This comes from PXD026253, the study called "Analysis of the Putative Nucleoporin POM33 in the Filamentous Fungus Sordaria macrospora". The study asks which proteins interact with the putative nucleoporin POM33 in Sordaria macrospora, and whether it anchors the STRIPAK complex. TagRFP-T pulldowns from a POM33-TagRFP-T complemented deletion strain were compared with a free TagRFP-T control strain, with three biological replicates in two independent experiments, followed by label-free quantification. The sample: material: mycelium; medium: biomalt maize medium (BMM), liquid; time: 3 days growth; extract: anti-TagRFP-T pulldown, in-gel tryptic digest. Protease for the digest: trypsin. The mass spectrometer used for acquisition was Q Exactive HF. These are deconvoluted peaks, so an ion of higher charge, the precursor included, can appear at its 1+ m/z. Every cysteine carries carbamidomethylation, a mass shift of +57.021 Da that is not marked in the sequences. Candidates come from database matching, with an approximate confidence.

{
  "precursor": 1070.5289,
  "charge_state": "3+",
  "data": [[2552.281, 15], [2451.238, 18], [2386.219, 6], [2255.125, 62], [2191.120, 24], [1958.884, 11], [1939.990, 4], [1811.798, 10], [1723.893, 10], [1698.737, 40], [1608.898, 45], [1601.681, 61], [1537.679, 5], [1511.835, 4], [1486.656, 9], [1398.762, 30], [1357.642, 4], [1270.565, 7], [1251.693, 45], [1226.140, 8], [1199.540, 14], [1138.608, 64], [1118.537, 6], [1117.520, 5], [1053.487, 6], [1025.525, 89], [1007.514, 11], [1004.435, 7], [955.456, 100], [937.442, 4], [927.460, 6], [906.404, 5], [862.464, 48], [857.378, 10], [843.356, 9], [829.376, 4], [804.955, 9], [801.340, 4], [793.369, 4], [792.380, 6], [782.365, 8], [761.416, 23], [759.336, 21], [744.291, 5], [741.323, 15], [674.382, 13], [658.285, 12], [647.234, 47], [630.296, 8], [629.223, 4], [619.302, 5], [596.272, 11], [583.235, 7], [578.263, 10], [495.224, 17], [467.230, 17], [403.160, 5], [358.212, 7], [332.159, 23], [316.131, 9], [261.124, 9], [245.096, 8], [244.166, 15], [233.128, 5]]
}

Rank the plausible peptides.
YPAYYTPVPM[Oxidation]ASEDPLFLLYTSGSTGKPK (confidence 0.95)

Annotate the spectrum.
| m/z | ion |
|---|---|
| 955.46 | b8 |
| 1025.53 | y10 |
| 1138.61 | y11 |
| 2255.13 | y21 |
| 1601.68 | b14 |
| 862.46 | y9 |
| 647.23 | internal PM[Oxidation]ASED |
| 1608.90 | y15 |
| 1251.69 | y12 |
| 1698.74 | b15 |
| 1398.76 | y13 |
| 2191.12 | y21-CH4SO |
| 761.42 | y8 |
| 332.16 | b3 |
| 759.34 | b6 |
| 2451.24 | y23 |
| 495.22 | b4 |
| 467.23 | a4 |
| 244.17 | y2 |
| 741.32 | b6-H2O |
| 2552.28 | y24 |
| 1199.54 | b10 |
| 674.38 | y7 |
| 658.29 | b5 |
| 596.27 | internal PAYYT |
| 1007.51 | y10-H2O |
| 1958.88 | b17 |
| 1811.80 | b16 |
| 261.12 | b2 |
| 804.96 | y15²⁺ |
| 1486.66 | b13 |
| 316.13 | internal PM[Oxidation]A |
| 1226.14 | y23²⁺ |
| 245.10 | internal PM[Oxidation] |
| 630.30 | a5 |
| 1270.57 | b11 |
| 358.21 | internal PLF |
| 927.46 | a8 |
| 233.13 | a2 |
| 1537.68 | b14-CH4SO |
| 1939.99 | y18 |
| 1511.84 | y14 |
| 937.44 | b8-H2O |

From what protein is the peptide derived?
Acetyl-coenzyme A synthetase (SMACR_04207, A0A8S8ZCQ0), residues 260 to 288.

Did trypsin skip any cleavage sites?
No, none.

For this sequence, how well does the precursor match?
With a calculated m/z of 1070.5299, the error comes to -0.9 ppm.